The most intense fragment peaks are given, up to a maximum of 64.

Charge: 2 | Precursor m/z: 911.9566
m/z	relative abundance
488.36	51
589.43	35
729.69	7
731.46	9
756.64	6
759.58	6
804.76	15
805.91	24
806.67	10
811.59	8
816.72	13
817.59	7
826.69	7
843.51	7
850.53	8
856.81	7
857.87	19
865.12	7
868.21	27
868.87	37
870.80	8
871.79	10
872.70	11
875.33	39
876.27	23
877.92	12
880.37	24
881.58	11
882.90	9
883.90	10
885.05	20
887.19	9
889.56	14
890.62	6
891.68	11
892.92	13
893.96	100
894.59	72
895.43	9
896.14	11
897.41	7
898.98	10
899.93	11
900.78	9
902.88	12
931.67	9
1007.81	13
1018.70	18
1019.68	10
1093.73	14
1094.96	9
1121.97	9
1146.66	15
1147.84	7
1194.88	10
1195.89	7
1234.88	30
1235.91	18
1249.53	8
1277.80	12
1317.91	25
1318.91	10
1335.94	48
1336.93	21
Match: VIVSFMQSDGGLTPESR
Probability correct: 99%
Not ruled out: nothing close
Modifications: none; Precursor error: +3.0 ppm; Measured neutral mass: 1821.899 Da; Stretches of unproven order: V1-V3, S4-F5, P14-R17
Annotation: 488.36 (y4), 589.43 (y5 +T), 759.58 (y7 +GL), 816.72 (y8 +G), 931.67 (y9 +D), 1018.70 (y10 +S), 1146.66 (y11 +Q), 1277.80 (y12 +M), 756.64 (y14^2 +SF), 1007.81 (b9), 1121.97 (b11 +GG), 1234.88 (b12 +L), 1335.94 (b13 +T), 1317.91 (b13-18), 817.59 (y8 13C), 1019.68 (y10 13C), 1147.84 (y11 13C), 1235.91 (b12 13C), 1336.93 (b13 13C)

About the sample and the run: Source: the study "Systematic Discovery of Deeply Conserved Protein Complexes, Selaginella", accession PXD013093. The analysed material came from Selaginella moellendorffii. Sample details: run type: fraction series; material: green tissue; extract: native protein extract, size exclusion chromatography; fraction: SEC fraction 20. Peptides were produced with trypsin as the protease. Acquired on Orbitrap Fusion Lumos. Fragments were measured at unit resolution, so match them within 0.5 m/z.